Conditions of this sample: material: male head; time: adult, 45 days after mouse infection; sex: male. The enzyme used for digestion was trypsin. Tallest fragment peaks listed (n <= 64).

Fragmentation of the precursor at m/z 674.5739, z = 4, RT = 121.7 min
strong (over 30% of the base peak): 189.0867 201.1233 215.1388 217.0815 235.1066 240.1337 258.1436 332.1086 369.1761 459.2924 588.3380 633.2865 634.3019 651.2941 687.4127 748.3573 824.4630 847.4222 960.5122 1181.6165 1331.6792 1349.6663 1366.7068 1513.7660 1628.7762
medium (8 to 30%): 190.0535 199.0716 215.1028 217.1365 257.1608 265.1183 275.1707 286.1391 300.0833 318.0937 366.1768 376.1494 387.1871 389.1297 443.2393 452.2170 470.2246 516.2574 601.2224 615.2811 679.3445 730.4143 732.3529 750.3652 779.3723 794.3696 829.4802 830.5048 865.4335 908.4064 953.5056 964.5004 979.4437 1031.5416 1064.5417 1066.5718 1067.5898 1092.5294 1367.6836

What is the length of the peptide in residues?
23 residues in total.

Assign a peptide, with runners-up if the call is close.
* EKETYVTSEDFGQDLEHVEALQK - 99%

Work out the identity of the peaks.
{"int TS": 189.0867, "int SE-H2O": 199.0716, "int VT": 201.1233, "int SE": 217.0815, "b2-H2O": 240.1337, "y2-H2O": 257.1608, "b2": 258.1436, "int TY": 265.1183, "y2": 275.1707, "int SED": 332.1086, "int EHV": 366.1768, "b3-H2O": 369.1761, "b3": 387.1871, "y4": 459.2924, "b4-H2O": 470.2246, "y5": 588.3380, "b5-H2O": 633.2865, "b5": 651.2941, "y6": 687.4127, "b6-H2O": 732.3529, "b6": 750.3652, "y7": 824.4630, "y8": 953.5056, "y10": 1181.6165, "y12-NH3": 1349.6663, "y12": 1366.7068, "y13": 1513.7660, "y14": 1628.7762}

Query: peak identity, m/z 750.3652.
The m/z 750.3652 peak is b6, meaning the first 6 residues (EKETYV), charge 1+.

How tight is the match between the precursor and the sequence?
Calculated m/z 674.5738 implies an error of +0.2 ppm.